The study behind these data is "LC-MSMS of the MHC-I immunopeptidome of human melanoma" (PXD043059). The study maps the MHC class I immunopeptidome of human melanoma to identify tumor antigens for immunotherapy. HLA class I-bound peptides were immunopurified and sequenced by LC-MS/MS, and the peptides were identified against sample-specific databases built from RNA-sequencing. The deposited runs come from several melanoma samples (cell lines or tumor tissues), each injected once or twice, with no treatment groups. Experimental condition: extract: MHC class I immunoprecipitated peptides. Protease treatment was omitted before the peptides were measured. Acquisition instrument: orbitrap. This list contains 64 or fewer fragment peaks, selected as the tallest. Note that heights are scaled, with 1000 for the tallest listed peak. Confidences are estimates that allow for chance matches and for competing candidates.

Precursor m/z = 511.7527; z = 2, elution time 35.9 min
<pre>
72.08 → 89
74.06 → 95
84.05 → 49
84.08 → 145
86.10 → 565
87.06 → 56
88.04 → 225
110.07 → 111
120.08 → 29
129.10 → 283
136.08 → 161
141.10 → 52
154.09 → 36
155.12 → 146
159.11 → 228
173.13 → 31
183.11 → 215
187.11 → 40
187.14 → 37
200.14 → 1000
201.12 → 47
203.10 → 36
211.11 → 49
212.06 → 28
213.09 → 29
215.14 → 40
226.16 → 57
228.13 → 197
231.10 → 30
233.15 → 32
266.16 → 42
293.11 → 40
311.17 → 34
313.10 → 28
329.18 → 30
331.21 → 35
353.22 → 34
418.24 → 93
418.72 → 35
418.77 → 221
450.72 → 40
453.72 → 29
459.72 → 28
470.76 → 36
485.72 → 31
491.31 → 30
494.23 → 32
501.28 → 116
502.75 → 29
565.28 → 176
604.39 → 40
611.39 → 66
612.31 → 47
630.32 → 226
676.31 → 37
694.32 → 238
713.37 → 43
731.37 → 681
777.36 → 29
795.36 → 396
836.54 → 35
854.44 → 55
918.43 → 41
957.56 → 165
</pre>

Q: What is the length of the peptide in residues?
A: Residues: 9.

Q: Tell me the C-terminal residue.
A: Valine (V)

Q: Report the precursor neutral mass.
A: M = (m/z − 1.00728) × 2 = 1021.491 Da.

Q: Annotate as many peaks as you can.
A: {"331.21": "y3", "418.24": "y4", "565.28": "y5", "694.32": "y6", "795.36": "y7", "228.13": "b2", "329.18": "b3", "501.28": "y5-CH4SO", "630.32": "y6-CH4SO", "676.31": "y6-H2O", "731.37": "y7-CH4SO", "777.36": "y7-H2O", "211.11": "b2-NH3", "311.17": "b3-H2O", "87.06": "a1", "200.14": "a2", "502.75": "precursor-H2O 2+", "187.14": "int LT-CO", "203.10": "int TE-CO", "213.09": "int TE-H2O", "215.14": "int LT", "231.10": "int TE", "72.08": "V immonium", "74.06": "T immonium", "84.05": "E-H2O immonium", "86.10": "L/I immonium"}

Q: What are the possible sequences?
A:
* NLTEM(ox)SRGV (prob. 0.99)

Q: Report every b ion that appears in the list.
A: b2 and b3.

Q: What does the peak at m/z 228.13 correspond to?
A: The signal at m/z 228.13 is annotated b2: the first 2 residues (NL), charge 1+.